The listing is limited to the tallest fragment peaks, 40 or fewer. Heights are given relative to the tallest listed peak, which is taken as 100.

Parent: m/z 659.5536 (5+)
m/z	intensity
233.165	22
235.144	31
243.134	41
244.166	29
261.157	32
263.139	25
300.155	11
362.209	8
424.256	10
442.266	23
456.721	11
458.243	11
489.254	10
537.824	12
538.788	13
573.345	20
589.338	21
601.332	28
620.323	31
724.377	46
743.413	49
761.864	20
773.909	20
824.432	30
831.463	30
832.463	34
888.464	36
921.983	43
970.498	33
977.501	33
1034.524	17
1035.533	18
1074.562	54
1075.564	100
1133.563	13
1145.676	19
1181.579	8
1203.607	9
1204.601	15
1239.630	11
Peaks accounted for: y2 (261.157); y5 (601.332); y8 (977.501); y8^2 (489.254); y9^2 (538.788); y10 (1239.630); y10^2 (620.323); b10^2 (537.824); b11 (1145.676); b11^2 (573.345); b15^2 (743.413); b18^2 (921.983); int(EGI) (300.155); int(VYV) (362.209)
Peptide: GVRLVEGILHAPDAGWGNLVYVVNYPKDNK 0.90
Calculated monoisotopic mass: 3292.7357 Da
From protein: TAR DNA-binding protein 43 (Tardbp, Q921F2)

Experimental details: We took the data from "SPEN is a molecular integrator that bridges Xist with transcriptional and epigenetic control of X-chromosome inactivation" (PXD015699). Sample species: Mus musculus. Conditions of this sample: material: nuclear extract; extract: GFP-trap immunoprecipitate. Peptides were produced with trypsin as the protease. Run on Q Exactive HF-X, fragmented with HCD.